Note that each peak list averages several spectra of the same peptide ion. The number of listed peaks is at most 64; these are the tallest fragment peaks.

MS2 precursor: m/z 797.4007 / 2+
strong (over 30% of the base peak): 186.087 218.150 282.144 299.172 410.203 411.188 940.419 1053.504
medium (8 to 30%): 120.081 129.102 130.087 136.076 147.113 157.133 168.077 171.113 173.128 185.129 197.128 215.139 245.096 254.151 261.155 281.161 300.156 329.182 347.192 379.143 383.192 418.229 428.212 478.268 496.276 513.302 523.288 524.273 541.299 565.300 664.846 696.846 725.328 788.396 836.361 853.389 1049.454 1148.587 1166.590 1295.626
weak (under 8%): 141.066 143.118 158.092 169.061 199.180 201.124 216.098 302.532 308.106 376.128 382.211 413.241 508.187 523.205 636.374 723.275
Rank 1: QGLEIISQC[Carbamidomethyl]FAEAK 0.99
Mods: carbamidomethylation on C9
Molecular formula: C69H112N18O23S
Monoisotopic mass: 1592.7868 Da
Bonds covered: 12 of 13
Order not shown by the fragments: Q1-G2
Labelled peaks: 120.08: imm. F, 129.10: y1-H2O, 130.09: y1-NH3, 143.12: int(GL-CO), 147.11: y1, 158.09: a2, 168.08: b2-H2O, 169.06: b2-NH3, 171.11: int(GL), 186.09: b2, 201.12: y2-NH3, 216.10: int(SQ), 218.15: y2, 281.16: b3-H2O, 282.14: b3-NH3, 299.17: b3, 300.16: int(GLE), 308.11: int(C[Carbamidomethyl]F), 329.18: y3-H2O, 347.19: y3, 376.13: int(SQC[Carbamidomethyl]), 379.14: int(C[Carbamidomethyl]FA), 410.20: b4-H2O, 411.19: b4-NH3, 413.24: int(GLEI), 418.23: y4, 428.21: b4, 508.19: int(C[Carbamidomethyl]FAE), 513.30: a5, 523.21: int(SQC[Carbamidomethyl]F), 523.29: b5-H2O, 524.27: b5-NH3, 541.30: b5, 565.30: y5, 636.37: b6-H2O, 725.33: y6, 788.40: parent-H2O^2, 836.36: y7-NH3, 853.39: y7, 940.42: y8, 1053.50: y9, 1148.59: y10-H2O, 1166.59: y10, 1295.63: y11

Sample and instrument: Source organism: Escherichia coli. The method of fragmentation was HCD.